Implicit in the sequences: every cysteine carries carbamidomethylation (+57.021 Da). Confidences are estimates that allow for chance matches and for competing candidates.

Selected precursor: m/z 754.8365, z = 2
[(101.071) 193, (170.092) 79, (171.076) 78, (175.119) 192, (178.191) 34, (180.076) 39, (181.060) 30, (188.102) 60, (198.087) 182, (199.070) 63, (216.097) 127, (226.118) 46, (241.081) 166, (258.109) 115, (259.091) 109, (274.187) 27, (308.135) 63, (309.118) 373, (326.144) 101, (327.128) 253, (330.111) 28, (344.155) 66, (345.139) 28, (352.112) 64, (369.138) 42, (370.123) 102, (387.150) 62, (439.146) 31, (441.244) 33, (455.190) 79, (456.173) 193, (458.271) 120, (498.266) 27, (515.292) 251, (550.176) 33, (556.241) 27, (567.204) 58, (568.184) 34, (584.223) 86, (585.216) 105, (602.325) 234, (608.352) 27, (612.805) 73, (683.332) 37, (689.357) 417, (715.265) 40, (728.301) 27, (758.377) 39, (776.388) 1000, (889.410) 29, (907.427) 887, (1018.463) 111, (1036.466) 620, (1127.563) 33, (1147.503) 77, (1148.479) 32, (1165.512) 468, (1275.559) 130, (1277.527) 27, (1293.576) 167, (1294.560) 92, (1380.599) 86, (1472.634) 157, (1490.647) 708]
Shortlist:
- QSQEEMSSSGPSVR	secure, 99%
Formula: C58H97N19O26S | Calculated mass: 1507.6573 Da | Precursor error: +0.8 ppm | Bond coverage: 12 of 13 | Observed mass: 1507.658 Da
Marked peaks:
m/z 101.071: a1
m/z 175.119: y1
m/z 188.102: a2
m/z 198.087: b2-H2O
m/z 199.070: b2-NH3
m/z 216.097: b2
m/z 241.081: int EE-H2O
m/z 258.109: int QE
m/z 259.091: int EE
m/z 274.187: y2
m/z 326.144: b3-H2O
m/z 327.128: b3-NH3
m/z 344.155: b3
m/z 345.139: int SQE
m/z 369.138: int QEE-H2O
m/z 387.150: int QEE
m/z 441.244: y4-NH3
m/z 455.190: b4-H2O
m/z 456.173: b4-NH3
m/z 458.271: y4
m/z 498.266: y5-NH3
m/z 515.292: y5
m/z 584.223: b5-H2O
m/z 585.216: b5-NH3
m/z 602.325: y6
m/z 689.357: y7
m/z 715.265: b6-H2O
m/z 758.377: y8-H2O
m/z 776.388: y8
m/z 889.410: y9-H2O
m/z 907.427: y9
m/z 1018.463: y10-H2O
m/z 1036.466: y10
m/z 1147.503: y11-H2O
m/z 1148.479: y11-NH3
m/z 1165.512: y11
m/z 1275.559: y12-H2O
m/z 1293.576: y12
m/z 1380.599: y13

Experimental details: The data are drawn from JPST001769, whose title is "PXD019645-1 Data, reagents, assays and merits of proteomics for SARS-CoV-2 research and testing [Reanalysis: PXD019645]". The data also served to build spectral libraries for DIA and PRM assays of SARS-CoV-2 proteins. Cleaved with trypsin. Note that the instrument was Orbitrap Fusion Lumos.